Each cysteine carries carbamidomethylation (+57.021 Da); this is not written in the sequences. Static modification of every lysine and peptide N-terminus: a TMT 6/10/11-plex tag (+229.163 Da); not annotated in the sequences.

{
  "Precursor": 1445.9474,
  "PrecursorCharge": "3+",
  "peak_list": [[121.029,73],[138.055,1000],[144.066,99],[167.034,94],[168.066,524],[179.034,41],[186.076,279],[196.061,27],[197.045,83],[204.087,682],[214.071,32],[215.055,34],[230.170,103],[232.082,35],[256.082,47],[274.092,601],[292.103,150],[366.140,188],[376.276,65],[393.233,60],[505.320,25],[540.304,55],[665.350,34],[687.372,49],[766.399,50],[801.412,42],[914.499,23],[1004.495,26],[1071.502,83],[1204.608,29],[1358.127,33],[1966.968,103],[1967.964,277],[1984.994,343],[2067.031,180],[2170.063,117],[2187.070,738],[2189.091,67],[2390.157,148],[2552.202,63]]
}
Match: YFFNLSSMTCEK, glycosylated (about 2351 Da of glycan, composition uncertain) [0.90]
Fragment annotation: 138.055 is ox HexNAc fragment; 144.066 is ox HexNAc fragment; 168.066 is ox HexNAc-2H2O; 186.076 is ox HexNAc-H2O; 204.087 is ox HexNAc; 230.170 is intact tag; 274.092 is ox NeuAc-H2O; 292.103 is ox NeuAc; 366.140 is ox HexHexNAc; 376.276 is y1; 393.233 is b1; 505.320 is y2; 540.304 is b2; 665.350 is y3; 687.372 is b3; 766.399 is y4; 801.412 is b4; 914.499 is b5; 1071.502 is y7; 1358.127 is Y4(2+); 1984.994 is Y0

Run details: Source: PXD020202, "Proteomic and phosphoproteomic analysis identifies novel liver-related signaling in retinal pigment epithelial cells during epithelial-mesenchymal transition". Sample: Homo sapiens. Sample conditions: strain: hiPSC-derived retinal pigment epithelium (from IMR-90 fibroblast iPSCs); material: cells. The proteins underwent trypsin digestion. The measurements were made on Q Exactive. Fragments with a clear isotope pattern were recalculated as singly charged ions.